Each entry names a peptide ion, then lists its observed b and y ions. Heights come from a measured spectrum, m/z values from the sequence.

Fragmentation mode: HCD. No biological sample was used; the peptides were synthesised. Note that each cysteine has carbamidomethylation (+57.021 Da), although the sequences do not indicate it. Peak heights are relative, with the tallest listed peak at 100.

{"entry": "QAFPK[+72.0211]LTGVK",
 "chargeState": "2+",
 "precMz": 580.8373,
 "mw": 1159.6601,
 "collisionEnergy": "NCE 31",
 "mz_values": [147.113,200.103,246.181,303.203,322.674,347.171,359.229,404.250,407.755,444.224,481.289,507.785,517.334,717.451,814.503,858.472,961.572,1032.609],
 "intensity_values": [33,28,3,13,1,20,2,18,84,2,18,1,22,12,100,1,30,8],
 "assignment": ["y1","b2","y2","y3","b5²⁺","b3","y6²⁺","y4","y7²⁺","b4","y8²⁺","b9²⁺","y5","y6","y7","b7","y8","y9"]}

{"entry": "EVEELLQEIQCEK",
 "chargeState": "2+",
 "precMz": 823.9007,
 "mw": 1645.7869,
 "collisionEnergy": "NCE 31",
 "mz_values": [147.113,229.118,276.155,358.161,436.186,467.719,487.203,524.261,564.245,600.288,677.329,709.845,806.371,841.430,934.430,970.473,1047.514,1160.598,1211.615,1289.641,1418.683,1500.689],
 "intensity_values": [69,84,24,64,30,16,31,6,46,26,28,3,100,5,34,2,27,50,5,10,11,1],
 "assignment": ["y1","b2","y2","b3","y3","y7²⁺","b4","y8²⁺","y4","b5","y5","y11²⁺","y6","b7","y7","b8","y8","y9","b10","y10","y11","b12"]}

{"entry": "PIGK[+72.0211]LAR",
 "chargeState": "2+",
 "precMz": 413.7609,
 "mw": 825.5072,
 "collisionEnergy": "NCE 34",
 "mz_values": [175.119,211.144,246.156,268.166,359.240,468.282,559.356,616.378,729.462],
 "intensity_values": [30,5,3,10,6,1,4,100,49],
 "assignment": ["y1","b2","y2","b3","y3","b4","y4","y5","y6"]}

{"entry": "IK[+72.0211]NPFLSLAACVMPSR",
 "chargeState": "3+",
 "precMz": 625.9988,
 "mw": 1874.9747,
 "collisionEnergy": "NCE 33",
 "mz_values": [175.119,314.207,359.204,393.231,428.250,436.747,490.244,589.313,672.372,872.488],
 "intensity_values": [32,24,69,21,68,27,100,73,55,48],
 "assignment": ["y1","b2","y3","b6²⁺","b3","b7²⁺","y4","y5","b5","b7"]}

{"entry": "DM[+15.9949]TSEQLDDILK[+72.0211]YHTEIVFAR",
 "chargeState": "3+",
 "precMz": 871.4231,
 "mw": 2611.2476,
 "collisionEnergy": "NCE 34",
 "mz_values": [175.119,263.070,364.117,393.224,724.898,739.340,835.467,896.467,972.526,1135.589,1175.600,1335.706,1448.790,1791.928],
 "intensity_values": [56,53,21,13,22,30,45,22,55,100,20,67,25,20],
 "assignment": ["y1","b2","b3","y3","y11²⁺","b12²⁺","y7","y14²⁺","y8","y9","y19²⁺","y10","y11","y14"]}

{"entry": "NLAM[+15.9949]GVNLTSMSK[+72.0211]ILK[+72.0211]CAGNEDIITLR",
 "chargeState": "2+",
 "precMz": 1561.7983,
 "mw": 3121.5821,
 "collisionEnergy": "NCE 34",
 "mz_values": [175.119,228.134,615.419,1101.590],
 "intensity_values": [85,53,67,100],
 "assignment": ["y1","b2","y5","y10"]}

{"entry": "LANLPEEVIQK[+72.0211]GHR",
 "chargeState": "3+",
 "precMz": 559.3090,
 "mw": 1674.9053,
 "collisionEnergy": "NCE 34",
 "mz_values": [175.119,185.128,299.171,312.178,349.191,369.199,405.733,412.255,519.788,569.315,584.309,632.836,689.378,697.374,746.399,767.393,781.918,810.458,866.462,909.526,1038.569,1167.612,1264.664],
 "intensity_values": [20,32,44,7,3,23,3,3,6,24,8,100,10,47,3,2,4,54,2,28,33,21,47],
 "assignment": ["y1","b2","b3","y2","y5²⁺","y3","y6²⁺","b4","y8²⁺","y4","y9²⁺","y10²⁺","y11²⁺","y5","y12²⁺","b7","y13²⁺","y6","b8","y7","y8","y9","y10"]}

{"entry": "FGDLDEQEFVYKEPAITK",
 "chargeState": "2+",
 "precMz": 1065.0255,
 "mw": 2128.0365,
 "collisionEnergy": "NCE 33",
 "mz_values": [147.113,205.097,248.160,320.124,361.245,529.334,548.235,658.377,786.472,949.535,1048.604,1195.672,1324.715],
 "intensity_values": [39,11,67,71,17,100,17,20,18,39,14,21,21],
 "assignment": ["y1","b2","y2","b3","y3","y5","b5","y6","y7","y8","y9","y10","y11"]}